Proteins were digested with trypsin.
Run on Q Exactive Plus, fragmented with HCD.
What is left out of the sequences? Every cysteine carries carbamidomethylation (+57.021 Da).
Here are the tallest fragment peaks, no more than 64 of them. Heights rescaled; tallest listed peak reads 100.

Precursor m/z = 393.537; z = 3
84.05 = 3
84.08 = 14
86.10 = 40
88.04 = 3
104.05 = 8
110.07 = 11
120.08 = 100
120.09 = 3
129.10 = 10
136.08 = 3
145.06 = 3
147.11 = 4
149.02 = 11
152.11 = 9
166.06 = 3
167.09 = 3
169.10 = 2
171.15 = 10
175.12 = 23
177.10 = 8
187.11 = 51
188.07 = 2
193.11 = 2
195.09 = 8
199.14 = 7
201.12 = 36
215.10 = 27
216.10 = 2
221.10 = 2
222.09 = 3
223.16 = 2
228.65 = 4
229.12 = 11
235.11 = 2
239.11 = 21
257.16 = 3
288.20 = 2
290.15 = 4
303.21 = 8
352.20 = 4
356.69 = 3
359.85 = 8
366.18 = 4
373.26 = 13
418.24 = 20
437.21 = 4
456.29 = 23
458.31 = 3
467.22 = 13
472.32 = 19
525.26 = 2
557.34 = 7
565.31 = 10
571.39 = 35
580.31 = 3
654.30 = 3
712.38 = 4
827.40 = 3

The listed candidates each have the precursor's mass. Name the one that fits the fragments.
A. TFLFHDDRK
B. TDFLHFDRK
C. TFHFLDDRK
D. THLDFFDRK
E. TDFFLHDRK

D, peptide THLDFFDRK.

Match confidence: near certain, 99%
Ion assignments: K-NH3 immonium 84.08, L/I immonium 86.10, D immonium 88.04, H immonium 110.07, F immonium 120.08, y1-H2O 129.10, y1 147.11, y2^2 152.11, b2-H2O 221.10, b2 239.11, y2 303.21, b3 352.20, y5^2 356.69, y8^3 359.85, HLD internal 366.18, y3 418.24, b4 467.22, y4 565.31, y5 712.38, y6 827.40